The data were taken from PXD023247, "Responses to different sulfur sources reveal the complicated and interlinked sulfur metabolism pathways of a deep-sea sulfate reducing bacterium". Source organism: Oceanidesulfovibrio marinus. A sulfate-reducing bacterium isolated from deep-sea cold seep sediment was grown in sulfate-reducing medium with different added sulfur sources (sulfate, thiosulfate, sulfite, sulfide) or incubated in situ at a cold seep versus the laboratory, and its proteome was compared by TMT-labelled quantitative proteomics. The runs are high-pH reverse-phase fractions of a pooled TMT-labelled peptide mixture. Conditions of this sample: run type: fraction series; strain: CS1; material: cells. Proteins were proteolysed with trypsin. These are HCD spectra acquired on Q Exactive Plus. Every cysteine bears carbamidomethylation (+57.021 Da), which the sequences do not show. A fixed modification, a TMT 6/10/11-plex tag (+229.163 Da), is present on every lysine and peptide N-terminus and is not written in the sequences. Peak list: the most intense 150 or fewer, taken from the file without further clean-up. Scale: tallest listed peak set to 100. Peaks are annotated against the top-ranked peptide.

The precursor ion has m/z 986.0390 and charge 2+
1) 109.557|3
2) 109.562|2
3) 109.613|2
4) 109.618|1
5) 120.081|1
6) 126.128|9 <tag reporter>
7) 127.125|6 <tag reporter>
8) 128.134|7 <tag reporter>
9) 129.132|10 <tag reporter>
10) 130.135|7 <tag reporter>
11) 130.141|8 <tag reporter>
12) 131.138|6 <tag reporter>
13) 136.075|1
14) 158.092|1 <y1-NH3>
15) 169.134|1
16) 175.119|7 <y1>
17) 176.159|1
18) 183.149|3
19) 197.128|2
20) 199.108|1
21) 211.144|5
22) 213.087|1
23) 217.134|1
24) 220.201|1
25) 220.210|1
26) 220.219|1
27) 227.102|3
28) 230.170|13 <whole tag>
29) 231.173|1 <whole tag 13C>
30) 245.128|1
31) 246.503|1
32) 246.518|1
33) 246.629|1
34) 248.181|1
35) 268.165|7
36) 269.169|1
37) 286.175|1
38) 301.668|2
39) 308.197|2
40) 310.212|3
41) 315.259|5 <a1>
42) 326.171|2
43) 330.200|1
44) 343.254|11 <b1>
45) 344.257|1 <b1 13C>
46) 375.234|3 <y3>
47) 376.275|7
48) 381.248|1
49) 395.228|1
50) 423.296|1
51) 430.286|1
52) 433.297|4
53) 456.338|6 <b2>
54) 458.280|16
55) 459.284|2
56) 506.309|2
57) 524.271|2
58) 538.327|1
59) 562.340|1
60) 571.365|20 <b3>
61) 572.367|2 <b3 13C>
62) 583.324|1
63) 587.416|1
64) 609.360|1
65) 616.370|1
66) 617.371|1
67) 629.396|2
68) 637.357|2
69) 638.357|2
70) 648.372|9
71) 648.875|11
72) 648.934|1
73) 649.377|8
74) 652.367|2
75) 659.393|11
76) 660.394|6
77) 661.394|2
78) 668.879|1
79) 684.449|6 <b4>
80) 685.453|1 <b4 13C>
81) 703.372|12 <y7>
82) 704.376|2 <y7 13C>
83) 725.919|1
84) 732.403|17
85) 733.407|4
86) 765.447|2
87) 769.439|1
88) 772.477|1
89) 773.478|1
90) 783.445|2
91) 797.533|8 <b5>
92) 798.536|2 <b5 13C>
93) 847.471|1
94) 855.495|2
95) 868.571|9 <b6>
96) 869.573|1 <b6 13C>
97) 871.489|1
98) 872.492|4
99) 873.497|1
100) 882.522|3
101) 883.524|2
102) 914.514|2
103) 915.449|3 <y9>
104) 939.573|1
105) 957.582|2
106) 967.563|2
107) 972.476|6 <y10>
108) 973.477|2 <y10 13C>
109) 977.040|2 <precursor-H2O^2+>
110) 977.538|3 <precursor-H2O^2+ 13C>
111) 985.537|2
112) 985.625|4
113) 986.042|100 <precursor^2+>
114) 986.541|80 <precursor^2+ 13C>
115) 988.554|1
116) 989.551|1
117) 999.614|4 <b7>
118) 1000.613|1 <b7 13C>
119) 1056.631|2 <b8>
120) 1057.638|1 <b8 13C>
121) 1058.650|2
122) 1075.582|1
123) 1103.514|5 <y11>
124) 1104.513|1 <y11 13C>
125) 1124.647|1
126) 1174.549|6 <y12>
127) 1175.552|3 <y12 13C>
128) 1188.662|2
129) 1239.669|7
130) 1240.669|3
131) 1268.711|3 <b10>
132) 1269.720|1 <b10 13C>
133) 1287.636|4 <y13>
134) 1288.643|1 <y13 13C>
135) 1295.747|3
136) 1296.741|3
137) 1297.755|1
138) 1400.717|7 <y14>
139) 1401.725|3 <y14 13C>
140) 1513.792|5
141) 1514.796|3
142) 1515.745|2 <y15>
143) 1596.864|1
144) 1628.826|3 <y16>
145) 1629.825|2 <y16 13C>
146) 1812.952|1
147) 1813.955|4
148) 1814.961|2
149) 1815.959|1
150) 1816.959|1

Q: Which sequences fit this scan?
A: LLDLLAMGPDAAGESLR
Reliability: 0.90

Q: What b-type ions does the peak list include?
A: b1, b2, b3, b4, b5, b6, b7, b8 and b10.

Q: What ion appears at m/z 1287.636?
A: That's y13 at m/z 1287.636, in other words the last 13 residues (LAMGPDAAGESLR), charge 1+.